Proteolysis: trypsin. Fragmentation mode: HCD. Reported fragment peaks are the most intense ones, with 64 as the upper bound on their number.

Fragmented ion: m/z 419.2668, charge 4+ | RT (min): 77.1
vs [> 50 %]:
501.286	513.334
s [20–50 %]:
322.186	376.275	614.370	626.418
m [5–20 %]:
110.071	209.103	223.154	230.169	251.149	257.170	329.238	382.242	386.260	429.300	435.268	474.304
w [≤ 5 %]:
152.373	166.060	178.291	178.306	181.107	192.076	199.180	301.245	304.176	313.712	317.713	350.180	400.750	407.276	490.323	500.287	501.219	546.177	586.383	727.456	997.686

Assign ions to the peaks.
376.275 [y1], 513.334 [y2], 257.170 [y2 2+], 626.418 [y3], 313.712 [y3 2+], 382.242 [y4 2+], 474.304 [y6 2+], 329.238 [b1], 386.260 [b2], 501.286 [b3], 614.370 [b4], 727.456 [b5], 301.245 [a1], 181.107 [AH-CO internal], 209.103 [AH internal], 223.154 [HL-CO internal], 251.149 [HL internal], 322.186 [LAH internal], 435.268 [ILAH internal], 110.071 [H immonium], 230.169 [whole tag]

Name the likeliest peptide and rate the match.
[TMT6plex]-VGDLILAHLHK[TMT6plex] [almost certain]

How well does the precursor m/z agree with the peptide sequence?
The calculated value is m/z 419.2671, and the resulting error is -0.8 ppm.